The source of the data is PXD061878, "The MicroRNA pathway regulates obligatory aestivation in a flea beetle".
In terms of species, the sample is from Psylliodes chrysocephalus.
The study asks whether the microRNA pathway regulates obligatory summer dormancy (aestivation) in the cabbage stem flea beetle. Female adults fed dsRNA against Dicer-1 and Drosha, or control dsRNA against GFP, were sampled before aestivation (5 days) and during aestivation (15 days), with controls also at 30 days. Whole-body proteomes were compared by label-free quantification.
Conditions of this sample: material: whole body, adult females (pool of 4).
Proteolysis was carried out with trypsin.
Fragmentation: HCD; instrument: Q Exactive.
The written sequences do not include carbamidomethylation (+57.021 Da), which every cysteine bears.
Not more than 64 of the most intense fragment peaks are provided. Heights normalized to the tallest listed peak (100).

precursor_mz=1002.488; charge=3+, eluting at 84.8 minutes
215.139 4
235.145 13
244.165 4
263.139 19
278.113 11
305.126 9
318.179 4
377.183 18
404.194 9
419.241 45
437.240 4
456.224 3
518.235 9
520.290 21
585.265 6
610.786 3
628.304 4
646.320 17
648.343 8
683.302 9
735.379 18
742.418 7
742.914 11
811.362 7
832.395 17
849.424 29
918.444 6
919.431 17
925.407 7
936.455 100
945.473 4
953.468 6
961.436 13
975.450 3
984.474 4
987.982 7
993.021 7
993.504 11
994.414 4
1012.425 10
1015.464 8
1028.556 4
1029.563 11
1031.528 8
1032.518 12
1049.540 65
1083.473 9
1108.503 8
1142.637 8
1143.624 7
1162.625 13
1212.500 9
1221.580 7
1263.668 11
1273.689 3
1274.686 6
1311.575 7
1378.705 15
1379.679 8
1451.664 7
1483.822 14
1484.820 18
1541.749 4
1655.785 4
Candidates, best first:
#1 VYNPTAWEFLENYDTLISNSQTPFR, 99%
Mods: none
Chemical formula: C138H197N33O43
Theoretical neutral mass: 3004.4243 Da
Bonds covered: 19 of 24
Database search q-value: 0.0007
Neutral mass: 3004.442 Da
Fragment ions:
| m/z | ion |
|---|---|
| 936.455 | y8 |
| 1049.540 | y9 |
| 419.241 | y3 |
| 849.424 | y7 |
| 520.290 | y4 |
| 263.139 | b2 |
| 735.379 | y6 |
| 377.183 | b3 |
| 646.320 | b6 |
| 919.431 | y8-NH3 |
| 832.395 | b7 |
| 1378.705 | y12 |
| 235.145 | a2 |
| 961.436 | b8 |
| 1162.625 | y10 |
| 1032.518 | y9-NH3 |
| 1263.668 | y11 |
| 278.113 | int YN |
| 1031.528 | y9-H2O |
| 648.343 | y5 |
| 1108.503 | b9 |
| 1221.580 | b10 |
| 585.265 | int PTAWE |
| 918.444 | y8-H2O |
| 215.139 | int TL |
| 628.304 | b6-H2O |
| 1655.785 | y14 |
| 1541.749 | y13 |
| 456.224 | b4-H2O |